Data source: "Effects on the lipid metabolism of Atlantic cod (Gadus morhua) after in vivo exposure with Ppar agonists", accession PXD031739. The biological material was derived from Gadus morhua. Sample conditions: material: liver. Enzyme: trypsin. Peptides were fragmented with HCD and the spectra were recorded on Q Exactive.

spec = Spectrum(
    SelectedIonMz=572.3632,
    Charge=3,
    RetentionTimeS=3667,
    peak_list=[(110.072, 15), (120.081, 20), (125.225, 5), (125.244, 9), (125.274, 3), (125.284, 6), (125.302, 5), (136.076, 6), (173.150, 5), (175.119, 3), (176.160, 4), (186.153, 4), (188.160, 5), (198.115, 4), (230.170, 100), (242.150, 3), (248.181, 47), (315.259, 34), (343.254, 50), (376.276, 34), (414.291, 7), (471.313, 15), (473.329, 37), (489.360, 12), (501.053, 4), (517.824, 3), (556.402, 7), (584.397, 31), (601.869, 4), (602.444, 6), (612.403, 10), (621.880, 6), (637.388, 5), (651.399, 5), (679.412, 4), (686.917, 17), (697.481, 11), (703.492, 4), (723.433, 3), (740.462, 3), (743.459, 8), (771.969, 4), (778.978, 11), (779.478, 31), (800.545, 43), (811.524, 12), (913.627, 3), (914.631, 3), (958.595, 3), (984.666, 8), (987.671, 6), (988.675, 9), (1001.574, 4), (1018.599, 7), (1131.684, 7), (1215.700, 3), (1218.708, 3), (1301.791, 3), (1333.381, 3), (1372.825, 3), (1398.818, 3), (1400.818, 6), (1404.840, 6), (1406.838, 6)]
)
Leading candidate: [+229.1629]-LAGIINFQRPK[+229.1629], 99%
Monoisotopic mass: 1714.0660 Da
Share of listed intensity explained: 57%
Bond coverage: 9 of 10
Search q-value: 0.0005
From protein: 26S proteasome non-ATPase regulatory subunit 12 (PSMD12, A0A8C5BES3)
Species: Gadus morhua
Neutral mass: 1714.068 Da
Order not shown by the fragments: Q8-R9
Assignments: 120.081: imm F, 230.170: intact tag, 242.150: AGI internal, 315.259: a1, 343.254: b1, 376.276: y1, 414.291: b2, 471.313: b3, 473.329: y2, 556.402: a4, 584.397: b4, 612.403: y3-17, 621.880: b9(2+), 651.399: y9(2+), 686.917: y10(2+), 697.481: b5, 740.462: y4-17, 811.524: b6, 958.595: b7, 1001.574: y6-17, 1018.599: y6, 1131.684: y7, 1301.791: y9, 1372.825: y10